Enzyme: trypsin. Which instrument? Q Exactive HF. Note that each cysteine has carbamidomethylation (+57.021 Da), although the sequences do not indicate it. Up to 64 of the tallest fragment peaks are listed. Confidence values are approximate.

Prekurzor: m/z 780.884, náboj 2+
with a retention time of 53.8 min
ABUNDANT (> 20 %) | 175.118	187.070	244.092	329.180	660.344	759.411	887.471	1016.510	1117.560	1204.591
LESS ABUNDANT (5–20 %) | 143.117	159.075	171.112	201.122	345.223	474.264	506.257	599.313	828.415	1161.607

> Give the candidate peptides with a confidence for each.
#1 GEGLSTEQVWEAVR 0.99

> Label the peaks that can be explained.
143.117 (int(GL-CO)), 159.075 (a2), 171.112 (int(GL)), 175.118 (y1), 187.070 (b2), 201.122 (int(LS)), 244.092 (b3), 345.223 (y3), 474.264 (y4), 660.344 (y5), 759.411 (y6), 887.471 (y7), 1016.510 (y8), 1117.560 (y9), 1204.591 (y10)

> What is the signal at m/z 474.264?
That peak, m/z 474.264, is y4: the last 4 residues (EAVR), charge 1+.

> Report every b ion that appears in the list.
b2 and b3.

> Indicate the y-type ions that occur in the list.
y1, y3, y4, y5, y6, y7, y8, y9 and y10.

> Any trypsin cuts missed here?
No, none.